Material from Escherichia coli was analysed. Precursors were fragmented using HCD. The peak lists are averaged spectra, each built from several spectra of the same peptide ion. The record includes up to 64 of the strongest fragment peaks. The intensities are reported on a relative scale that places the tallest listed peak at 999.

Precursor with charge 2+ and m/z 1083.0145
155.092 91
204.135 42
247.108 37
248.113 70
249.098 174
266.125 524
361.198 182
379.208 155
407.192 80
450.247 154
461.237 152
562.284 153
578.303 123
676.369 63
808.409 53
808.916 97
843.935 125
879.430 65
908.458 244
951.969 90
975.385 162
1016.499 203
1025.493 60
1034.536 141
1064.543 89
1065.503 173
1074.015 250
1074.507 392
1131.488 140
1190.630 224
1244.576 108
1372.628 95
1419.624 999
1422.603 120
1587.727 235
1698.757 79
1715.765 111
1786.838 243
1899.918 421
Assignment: HQLAQSQQLRPEQAAESED [0.99]
Modifications: none
Monoisotopic mass: 2164.0145 Da
Backbone bonds with an ion: 13 of 18
Source protein: Uncharacterized HTH-type transcriptional regulator YiaU (yiaU, P37682)
Species: Escherichia coli
Order taken from the database: H1-Q2, S6-Q7, P11-A14
Ions assigned: 975.385 = y9, 1131.488 = y10, 1244.576 = y11, 1372.628 = y12, 1587.727 = y14, 1715.765 = y15, 1786.838 = y16, 1899.918 = y17, 266.125 = b2, 379.208 = b3, 450.247 = b4, 578.303 = b5, 1034.536 = b9, 1190.630 = b10, 808.409 = b14 2+, 843.935 = b15 2+, 908.458 = b16 2+, 951.969 = b17 2+, 1016.499 = b18 2+, 1698.757 = y15-NH3, 248.113 = b2-H2O, 249.098 = b2-NH3, 361.198 = b3-H2O, 1074.015 = parent-H2O 2+, 1074.507 = parent-NH3 2+, 808.916 = b14 2+ 13C